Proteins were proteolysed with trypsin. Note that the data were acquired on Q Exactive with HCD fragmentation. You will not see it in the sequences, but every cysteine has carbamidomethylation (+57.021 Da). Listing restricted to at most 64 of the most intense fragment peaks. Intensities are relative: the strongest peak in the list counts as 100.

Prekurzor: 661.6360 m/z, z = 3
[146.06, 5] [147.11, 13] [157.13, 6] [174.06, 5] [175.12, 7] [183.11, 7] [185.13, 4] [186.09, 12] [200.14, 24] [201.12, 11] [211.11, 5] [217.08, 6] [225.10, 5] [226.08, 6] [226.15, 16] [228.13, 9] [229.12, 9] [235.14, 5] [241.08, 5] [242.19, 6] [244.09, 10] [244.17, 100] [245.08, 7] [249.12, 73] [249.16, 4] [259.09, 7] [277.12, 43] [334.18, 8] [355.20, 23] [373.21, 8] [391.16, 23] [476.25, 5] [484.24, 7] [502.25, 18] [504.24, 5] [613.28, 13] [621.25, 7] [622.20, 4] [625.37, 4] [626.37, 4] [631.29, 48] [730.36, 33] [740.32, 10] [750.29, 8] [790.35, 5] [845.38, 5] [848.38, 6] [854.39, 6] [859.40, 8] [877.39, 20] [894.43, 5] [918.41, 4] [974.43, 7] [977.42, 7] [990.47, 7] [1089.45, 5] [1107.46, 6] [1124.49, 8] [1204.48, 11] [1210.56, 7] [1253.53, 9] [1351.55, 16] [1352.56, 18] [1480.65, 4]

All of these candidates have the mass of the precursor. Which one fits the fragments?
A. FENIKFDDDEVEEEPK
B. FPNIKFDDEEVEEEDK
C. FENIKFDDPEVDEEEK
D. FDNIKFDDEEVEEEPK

FENIKFDDDEVEEEPK, listed as A.

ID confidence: 0.99
Peak assignments: y1 147.11; y2 244.17; y3 373.21; y4 502.25; y5 631.29; y6 730.36; y7 859.40; y8 974.43; y9 1089.45; y10 1204.48; y11 1351.55; y12(2+) 740.32; y15(2+) 918.41; b2 277.12; b3 391.16; b4 504.24; b7 894.43; b9 1124.49; b10 1253.53; y2-H2O 226.15; y3-H2O 355.20; y4-H2O 484.24; y5-H2O 613.28; y14-NH3(2+) 845.38; b9-NH3 1107.46; a2 249.12; a4 476.25; internal NI-CO 200.14; internal EV-CO 201.12; internal EV-H2O 211.11; internal DE-CO 217.08; internal EN-H2O 226.08; internal NI 228.13; internal EV 229.12; internal EE-H2O 241.08; internal IK 242.19; internal EN 244.09; internal DE 245.08; internal EE 259.09; y11+i 1352.56